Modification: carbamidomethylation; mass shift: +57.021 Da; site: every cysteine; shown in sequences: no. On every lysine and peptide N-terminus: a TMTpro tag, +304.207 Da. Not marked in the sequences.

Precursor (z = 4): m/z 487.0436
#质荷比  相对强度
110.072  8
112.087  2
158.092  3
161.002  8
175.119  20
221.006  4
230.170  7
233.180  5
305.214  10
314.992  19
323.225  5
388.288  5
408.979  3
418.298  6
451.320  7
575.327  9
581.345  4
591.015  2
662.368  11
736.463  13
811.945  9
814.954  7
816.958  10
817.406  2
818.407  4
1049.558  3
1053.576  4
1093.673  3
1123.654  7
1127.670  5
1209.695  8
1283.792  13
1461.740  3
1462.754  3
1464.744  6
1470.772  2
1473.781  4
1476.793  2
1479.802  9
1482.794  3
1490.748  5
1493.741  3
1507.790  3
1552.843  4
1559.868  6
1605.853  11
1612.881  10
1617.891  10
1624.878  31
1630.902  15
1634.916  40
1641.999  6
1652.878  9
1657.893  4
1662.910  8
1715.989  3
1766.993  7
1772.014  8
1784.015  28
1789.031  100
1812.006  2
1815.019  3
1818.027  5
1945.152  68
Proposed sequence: LEDKDKER
Certainty: very likely, 90%
Molecular formula: C66[13C]21H148N16[15N]6O26; Error: -0.5 ppm; Matched intensity: 25%; From protein: ATP-dependent RNA helicase DDX42 (DDX42, A0A9F2R228); Residues: 133-140; Protein's organism: Python bivittatus; Residues the ladder does not order: E2-D3, K4-D5
Peak identities:
112.09  Imm-R-NH3
158.09  y1-NH3
175.12  y1
305.21  tag ion
418.30  b1
591.02  b7^3+
662.37  b3
736.46  y3
1209.70  b5
1283.79  y5
1642.00  b6
1945.15  parent

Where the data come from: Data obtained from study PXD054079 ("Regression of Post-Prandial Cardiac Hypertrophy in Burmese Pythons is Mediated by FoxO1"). Sampled organism(s): Python bivittatus. The sample: material: heart ventricle tissue; mixed: pooled feeding timepoints (TMT multiplex). The enzyme used for digestion was trypsin. The instrument used was Q Exactive HF-X. Charge deconvolution was applied to those fragments whose charge was readable.